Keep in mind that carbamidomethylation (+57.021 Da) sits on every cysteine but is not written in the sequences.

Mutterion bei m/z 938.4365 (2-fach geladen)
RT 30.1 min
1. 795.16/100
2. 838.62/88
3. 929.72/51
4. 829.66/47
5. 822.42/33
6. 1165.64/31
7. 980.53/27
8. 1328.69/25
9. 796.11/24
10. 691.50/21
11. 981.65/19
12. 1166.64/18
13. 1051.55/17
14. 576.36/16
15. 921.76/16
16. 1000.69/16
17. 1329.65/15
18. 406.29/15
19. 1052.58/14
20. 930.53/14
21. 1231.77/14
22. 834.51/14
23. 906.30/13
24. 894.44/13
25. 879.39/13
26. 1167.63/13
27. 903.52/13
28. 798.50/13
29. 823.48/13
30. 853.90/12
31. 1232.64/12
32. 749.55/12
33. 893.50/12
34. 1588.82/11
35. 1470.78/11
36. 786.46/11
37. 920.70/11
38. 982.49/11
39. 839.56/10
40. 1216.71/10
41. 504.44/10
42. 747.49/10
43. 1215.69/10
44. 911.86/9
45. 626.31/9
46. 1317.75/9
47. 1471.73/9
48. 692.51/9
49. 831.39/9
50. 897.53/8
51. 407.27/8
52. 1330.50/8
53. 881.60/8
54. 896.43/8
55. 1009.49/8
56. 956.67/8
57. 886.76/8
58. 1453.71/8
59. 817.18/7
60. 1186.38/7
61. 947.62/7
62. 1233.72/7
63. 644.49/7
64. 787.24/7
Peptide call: ISSPYYNASAMDGICVK, 0.99
Modifications: only the fixed ones
Mass error: +2.2 ppm
Intensity explained: 60%
Backbone bonds with an ion: 11 of 16
Measured neutral mass: 1874.858 Da
Interpreted peaks: y3 = 406.29, y5 = 576.36, y6 = 691.50, y6+i = 692.51, y14(2+) = 795.16, y7 = 822.42, y7+i = 823.48, y15-18(2+) = 829.66, y15(2+) = 838.62, b8-17 = 879.39, y8 = 893.50, b8 = 896.43, parent-18(2+) = 929.72, y9 = 980.53, y9+i = 981.65, y10 = 1051.55, y10+i = 1052.58, y11 = 1165.64, y11+i = 1166.64, y12 = 1328.69, y12+i = 1329.65, b14-17 = 1453.71, b14 = 1470.78, b14+i = 1471.73, y14 = 1588.82

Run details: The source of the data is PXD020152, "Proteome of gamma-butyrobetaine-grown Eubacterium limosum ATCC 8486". The specimen is from Eubacterium limosum. Conditions of this sample: strain: ATCC 8486; genome: CP019962.1; material: cells; treatment: gamma-butyrobetaine as growth substrate; dose: 50 mM; medium: defined anaerobic low salt medium. Protein cleavage by trypsin. The mass spectrometer used for acquisition was Orbitrap Fusion. Expect fragment mass errors of up to 0.5 m/z.